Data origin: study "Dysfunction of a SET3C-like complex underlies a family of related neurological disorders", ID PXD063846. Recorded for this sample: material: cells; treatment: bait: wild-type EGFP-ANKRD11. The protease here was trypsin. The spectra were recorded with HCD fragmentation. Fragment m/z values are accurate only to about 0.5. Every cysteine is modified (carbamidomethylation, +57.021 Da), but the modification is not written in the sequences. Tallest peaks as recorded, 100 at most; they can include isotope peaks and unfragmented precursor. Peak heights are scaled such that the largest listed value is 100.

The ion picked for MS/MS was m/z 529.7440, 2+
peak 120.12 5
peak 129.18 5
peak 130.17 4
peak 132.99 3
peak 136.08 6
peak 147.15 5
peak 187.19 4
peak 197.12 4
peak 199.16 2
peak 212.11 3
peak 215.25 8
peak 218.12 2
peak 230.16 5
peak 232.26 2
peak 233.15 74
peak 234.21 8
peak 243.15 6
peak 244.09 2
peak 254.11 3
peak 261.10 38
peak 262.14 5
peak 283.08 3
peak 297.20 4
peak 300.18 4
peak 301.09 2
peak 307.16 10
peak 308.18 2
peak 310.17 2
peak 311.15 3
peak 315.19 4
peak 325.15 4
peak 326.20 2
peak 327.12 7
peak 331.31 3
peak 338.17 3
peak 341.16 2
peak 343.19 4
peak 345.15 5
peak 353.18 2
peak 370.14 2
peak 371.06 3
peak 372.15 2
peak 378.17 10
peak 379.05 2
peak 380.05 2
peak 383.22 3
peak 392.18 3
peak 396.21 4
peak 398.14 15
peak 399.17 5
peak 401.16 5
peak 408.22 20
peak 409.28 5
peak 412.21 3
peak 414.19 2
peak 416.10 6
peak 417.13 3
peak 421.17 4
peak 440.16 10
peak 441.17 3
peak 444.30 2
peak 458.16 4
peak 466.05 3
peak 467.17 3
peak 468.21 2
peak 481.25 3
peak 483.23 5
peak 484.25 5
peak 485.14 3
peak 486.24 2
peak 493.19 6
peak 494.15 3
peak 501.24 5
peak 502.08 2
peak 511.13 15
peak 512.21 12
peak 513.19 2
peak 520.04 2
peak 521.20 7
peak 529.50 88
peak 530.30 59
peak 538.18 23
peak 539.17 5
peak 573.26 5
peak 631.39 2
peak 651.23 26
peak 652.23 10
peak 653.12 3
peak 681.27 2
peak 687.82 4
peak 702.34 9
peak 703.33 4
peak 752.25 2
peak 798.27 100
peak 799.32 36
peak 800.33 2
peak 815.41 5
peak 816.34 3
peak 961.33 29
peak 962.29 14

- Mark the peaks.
    147.15 y1 +K
  307.16 y2 +C
  378.17 y3 +A
  538.18 y4 +C
  651.23 y5 +I
  798.27 y6 +F
  961.33 y7 +Y
  261.10 b2 +PY
  408.22 b3 +F
  681.27 b5 +IC
  752.25 b6 +A
  243.15 b2-H2O
  233.15 a2
  120.12 immonium F
  136.08 immonium Y
  379.05 y3 iso1
  409.28 b3 iso1
  539.17 y4 iso1
  652.23 y5 iso1
  799.32 y6 iso1
  962.29 y7 iso1

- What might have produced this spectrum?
  PYFICACK (0.99)

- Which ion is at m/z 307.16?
  m/z 307.16 is assigned as y2, that is, the last 2 residues (CK), charge 1+.

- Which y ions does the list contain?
  y1, y2, y3, y4, y5, y6 and y7.

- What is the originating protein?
  Transcription elongation factor SPT6 (Supt6h, Q62383), residues 1459 to 1466; it is shared, with other genes numbering 1.

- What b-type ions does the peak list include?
  b2, b3, b5 and b6.